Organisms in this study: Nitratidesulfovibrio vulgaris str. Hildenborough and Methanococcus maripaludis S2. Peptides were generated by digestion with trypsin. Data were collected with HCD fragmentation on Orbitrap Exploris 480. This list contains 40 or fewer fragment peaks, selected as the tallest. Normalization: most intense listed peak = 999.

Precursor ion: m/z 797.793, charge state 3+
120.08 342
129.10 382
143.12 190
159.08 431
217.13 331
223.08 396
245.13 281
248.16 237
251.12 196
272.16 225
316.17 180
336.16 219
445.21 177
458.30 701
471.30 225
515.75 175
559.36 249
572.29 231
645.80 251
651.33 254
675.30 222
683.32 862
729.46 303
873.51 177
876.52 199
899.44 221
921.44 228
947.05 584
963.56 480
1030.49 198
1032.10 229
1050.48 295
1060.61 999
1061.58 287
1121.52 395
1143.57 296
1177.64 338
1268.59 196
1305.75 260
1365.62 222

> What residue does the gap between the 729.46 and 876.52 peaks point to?
The match is phenylalanine (F): gap 147.06, residue mass 147.07.

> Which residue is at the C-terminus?
K, that is, lysine.

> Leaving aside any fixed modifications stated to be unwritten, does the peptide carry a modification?
No modifications to list.

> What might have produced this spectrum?
- TGLGGIFVEVLKDVSFGITPITK (99%)

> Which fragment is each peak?
ion	m/z
y20^2+	1060.61
y4	458.30
y17^2+	947.05
y9	963.56
b2	159.08
y1-H2O	129.10
imm. F	120.08
y11	1177.64
y7	729.46
y12	1305.75
y2	248.16
y19^2+	1032.10
b3	272.16
y8	876.52
y16^2+	873.51

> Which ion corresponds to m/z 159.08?
m/z: 159.08 | Ion: b2 | Description: the first 2 residues (TG), charge 1+